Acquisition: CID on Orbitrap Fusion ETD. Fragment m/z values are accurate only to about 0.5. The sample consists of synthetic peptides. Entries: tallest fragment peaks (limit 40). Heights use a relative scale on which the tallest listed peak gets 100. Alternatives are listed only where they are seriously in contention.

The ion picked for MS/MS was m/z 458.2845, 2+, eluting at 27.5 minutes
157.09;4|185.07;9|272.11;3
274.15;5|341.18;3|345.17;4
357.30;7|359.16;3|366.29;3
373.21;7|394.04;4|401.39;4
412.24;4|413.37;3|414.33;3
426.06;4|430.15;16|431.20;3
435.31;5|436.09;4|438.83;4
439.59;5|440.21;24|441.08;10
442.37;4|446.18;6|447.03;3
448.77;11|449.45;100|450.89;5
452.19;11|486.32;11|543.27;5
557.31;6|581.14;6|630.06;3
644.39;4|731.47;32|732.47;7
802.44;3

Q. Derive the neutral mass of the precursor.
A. 914.554 Da [(m/z − 1.00728) × 2].

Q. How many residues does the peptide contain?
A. 9 residues in total.

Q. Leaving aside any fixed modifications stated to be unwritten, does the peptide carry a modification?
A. The answer is no.

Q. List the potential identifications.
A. LASSALVVR
Certainty: confident

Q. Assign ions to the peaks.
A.
m/z 449.45: p-18^2
m/z 731.47: y7
m/z 430.15: b5
m/z 486.32: y4
m/z 185.07: b2
m/z 373.21: y3
m/z 732.47: y7 isotope
m/z 557.31: y5
m/z 274.15: y2
m/z 543.27: b6
m/z 644.39: y6
m/z 412.24: b5-18
m/z 431.20: b5 isotope
m/z 359.16: b4
m/z 366.29: y7^2
m/z 341.18: b4-18
m/z 272.11: b3
m/z 802.44: y8